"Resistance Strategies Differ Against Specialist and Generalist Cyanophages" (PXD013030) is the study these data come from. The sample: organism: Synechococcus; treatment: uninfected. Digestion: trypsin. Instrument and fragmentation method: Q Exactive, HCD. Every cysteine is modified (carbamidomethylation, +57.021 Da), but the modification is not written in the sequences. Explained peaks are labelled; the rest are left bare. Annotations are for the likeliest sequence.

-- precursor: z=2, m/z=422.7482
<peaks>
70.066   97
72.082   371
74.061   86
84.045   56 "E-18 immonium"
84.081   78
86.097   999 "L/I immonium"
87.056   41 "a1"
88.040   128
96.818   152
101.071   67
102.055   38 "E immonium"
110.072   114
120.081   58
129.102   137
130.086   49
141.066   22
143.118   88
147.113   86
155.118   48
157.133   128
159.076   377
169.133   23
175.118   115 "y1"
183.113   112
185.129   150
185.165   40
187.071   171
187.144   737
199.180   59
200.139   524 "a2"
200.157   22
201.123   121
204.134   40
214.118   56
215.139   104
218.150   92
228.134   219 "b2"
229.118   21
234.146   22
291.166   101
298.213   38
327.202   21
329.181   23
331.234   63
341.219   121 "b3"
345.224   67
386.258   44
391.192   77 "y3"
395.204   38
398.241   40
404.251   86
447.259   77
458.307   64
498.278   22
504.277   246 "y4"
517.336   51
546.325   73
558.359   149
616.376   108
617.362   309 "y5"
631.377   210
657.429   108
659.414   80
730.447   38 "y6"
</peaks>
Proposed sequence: NLLLSER, probability 98%
Mods: none
Calculated mass: 843.4814 Da
Precursor mass error: +0.5 ppm
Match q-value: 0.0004
Neutral mass: 843.482 Da
Residues the ladder does not order: S5-E6
Likely interfering peptide: TLNLIGSK, 2+, precursor 423.26. Ions: y1 147.11, b2 215.14, y2 234.15, y3 291.17, b3 329.18, y4 404.25, y5 517.34, y6 631.38